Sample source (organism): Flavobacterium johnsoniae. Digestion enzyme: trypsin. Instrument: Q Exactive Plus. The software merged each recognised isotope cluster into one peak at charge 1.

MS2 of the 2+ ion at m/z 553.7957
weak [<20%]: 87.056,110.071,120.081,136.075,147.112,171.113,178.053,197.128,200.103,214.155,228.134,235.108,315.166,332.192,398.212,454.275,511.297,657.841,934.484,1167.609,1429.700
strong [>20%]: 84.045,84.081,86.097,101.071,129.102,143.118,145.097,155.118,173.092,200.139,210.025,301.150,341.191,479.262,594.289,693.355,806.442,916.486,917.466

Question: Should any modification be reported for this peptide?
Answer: No.

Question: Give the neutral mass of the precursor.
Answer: 1105.577 Da, obtained as 2 × (m/z − 1.00728).

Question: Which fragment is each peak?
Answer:
y1 +K: 147.112
y3 +NA: 332.192
y4 +F: 479.262
y5 +D: 594.289
y6 +V: 693.355
y7 +L: 806.442
y8 +Q: 934.484
b2 +TA: 173.092
b3 +Q: 301.150
y1-H2O: 129.102
y2-H2O: 200.139
y3-NH3: 315.166
y8-H2O: 916.486
y8-NH3: 917.466
a2: 145.097
internal AQ: 200.103
immonium Q-NH3: 84.045
immonium K-NH3: 84.081
immonium L/I: 86.097
immonium N: 87.056
immonium Q: 101.071
immonium F: 120.081

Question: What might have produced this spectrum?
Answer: TAQLVDFNAK
Estimated confidence: 99%

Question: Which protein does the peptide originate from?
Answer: Septal ring factor EnvC, activator of murein hydrolases AmiA and AmiB (SAMN05444388_101879, A0A1M5HIX9), residues 162 to 171.

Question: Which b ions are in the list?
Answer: b2 and b3.